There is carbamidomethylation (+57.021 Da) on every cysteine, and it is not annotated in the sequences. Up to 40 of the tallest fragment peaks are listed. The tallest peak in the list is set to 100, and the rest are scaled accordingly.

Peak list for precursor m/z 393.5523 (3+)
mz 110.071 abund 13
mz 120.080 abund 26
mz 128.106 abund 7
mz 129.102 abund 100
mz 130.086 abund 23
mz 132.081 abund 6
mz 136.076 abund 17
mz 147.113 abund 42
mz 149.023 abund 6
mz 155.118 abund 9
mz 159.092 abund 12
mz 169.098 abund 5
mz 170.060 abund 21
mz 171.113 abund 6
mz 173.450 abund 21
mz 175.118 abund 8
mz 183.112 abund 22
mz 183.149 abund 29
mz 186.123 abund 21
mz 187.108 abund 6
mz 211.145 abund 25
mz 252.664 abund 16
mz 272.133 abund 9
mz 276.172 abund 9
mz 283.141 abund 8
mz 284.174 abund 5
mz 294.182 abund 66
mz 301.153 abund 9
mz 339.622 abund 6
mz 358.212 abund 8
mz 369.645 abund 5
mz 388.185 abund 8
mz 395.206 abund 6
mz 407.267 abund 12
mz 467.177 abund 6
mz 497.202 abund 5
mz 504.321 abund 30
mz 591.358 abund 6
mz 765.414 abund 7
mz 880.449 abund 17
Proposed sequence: IGKDSSSPIFK (99%)
Modified residues: none
Molecular formula: C53H87N13O17
Explained intensity: 58%
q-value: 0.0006
Order not fixed by the main ion series: I1-G2
Assigned peaks: 147.113 (y1+), 294.182 (y2+), 407.267 (y3+), 504.321 (y4+), 252.664 (y4++), 591.358 (y5+), 765.414 (y7+), 880.449 (y8+), 171.113 (b2+), 129.102 (y1-H2O+), 130.086 (y1-NH3+), 276.172 (y2-H2O+), 301.153 (int(GKD)), 358.212 (int(PIF)), 388.185 (int(GKDS)), 120.080 (imm F)

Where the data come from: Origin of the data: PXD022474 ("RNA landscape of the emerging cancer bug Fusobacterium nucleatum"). Origin (species): Fusobacterium nucleatum subsp. nucleatum ATCC 23726. Proteins alkylated, acetone precipitated and trypsin digested; peptides desalted and analysed by nano LC-MS/MS on an Orbitrap Fusion with PicoView ion source. Sample conditions: strain: ATCC 23726. Cleaved with trypsin. MS instrument: Orbitrap Fusion | fragmentation: HCD.